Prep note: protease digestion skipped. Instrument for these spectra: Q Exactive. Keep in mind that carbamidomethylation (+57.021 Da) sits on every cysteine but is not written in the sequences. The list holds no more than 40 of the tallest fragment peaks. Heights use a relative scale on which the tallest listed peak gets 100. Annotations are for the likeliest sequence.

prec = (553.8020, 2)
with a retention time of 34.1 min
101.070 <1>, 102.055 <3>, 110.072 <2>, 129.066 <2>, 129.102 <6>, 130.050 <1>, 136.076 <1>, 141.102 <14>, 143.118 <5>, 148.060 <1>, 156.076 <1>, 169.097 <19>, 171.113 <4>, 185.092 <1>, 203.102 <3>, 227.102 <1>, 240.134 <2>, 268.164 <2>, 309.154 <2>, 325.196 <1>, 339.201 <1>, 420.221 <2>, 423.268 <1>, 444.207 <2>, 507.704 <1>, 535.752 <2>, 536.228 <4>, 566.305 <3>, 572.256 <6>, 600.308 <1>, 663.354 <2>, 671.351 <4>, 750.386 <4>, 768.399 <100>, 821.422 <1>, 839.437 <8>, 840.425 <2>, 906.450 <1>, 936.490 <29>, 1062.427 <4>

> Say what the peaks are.
203.102 [y2], 444.207 [y5], 600.308 [y6], 671.351 [y7], 768.399 [y8], 839.437 [y9], 420.221 [y9(2+)], 936.490 [y10], 171.113 [b2], 268.164 [b3], 339.201 [b4], 185.092 [y2-H2O], 750.386 [y8-H2O], 821.422 [y9-H2O], 143.118 [a2], 141.102 [int(AP-CO)], 169.097 [int(AP)], 240.134 [int(APA)], 325.196 [int(PAR)], 566.305 [int(PARPSG)]

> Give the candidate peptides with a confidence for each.
* VAPAPARPSGPS	confident

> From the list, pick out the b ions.
b2, b3 and b4.

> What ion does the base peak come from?
The peak at m/z 768.399 comes from y8, that is, the last 8 residues (PARPSGPS), charge 1+.